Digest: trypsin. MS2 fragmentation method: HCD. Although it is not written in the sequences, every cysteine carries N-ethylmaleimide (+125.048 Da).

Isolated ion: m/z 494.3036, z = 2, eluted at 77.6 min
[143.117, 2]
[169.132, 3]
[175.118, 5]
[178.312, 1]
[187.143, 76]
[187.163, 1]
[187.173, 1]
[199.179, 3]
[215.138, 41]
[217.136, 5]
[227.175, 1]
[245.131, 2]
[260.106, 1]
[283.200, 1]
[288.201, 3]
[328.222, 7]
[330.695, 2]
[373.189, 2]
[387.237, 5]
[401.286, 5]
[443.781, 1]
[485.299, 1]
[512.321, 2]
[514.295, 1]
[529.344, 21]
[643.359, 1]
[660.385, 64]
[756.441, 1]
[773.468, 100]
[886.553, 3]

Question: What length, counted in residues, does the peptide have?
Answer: The peptide has 8 residues.

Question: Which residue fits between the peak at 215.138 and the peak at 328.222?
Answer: The peaks are 113.084 apart, matching leucine or isoleucine (L/I) with residue mass 113.084.

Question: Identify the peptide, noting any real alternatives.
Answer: TLIMQLLR
Confidence: firm, 99%

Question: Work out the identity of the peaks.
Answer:
- 175.118: y1
- 187.143: a2
- 199.179: internal LI-CO
- 215.138: b2
- 217.136: internal IM-CO
- 227.175: internal LI
- 245.131: internal IM
- 260.106: internal MQ
- 288.201: y2
- 328.222: b3
- 330.695: y5²⁺
- 373.189: internal IMQ
- 387.237: y6²⁺
- 401.286: y3
- 443.781: y7²⁺
- 485.299: parent-H2O²⁺
- 512.321: y4-NH3
- 529.344: y4
- 643.359: y5-NH3
- 660.385: y5
- 756.441: y6-NH3
- 773.468: y6
- 886.553: y7

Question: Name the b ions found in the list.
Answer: b2 and b3.

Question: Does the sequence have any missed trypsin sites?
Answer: Missed cleavages: none.

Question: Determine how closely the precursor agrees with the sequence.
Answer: Using the theoretical m/z of 494.3046, one obtains an error of -2.0 ppm.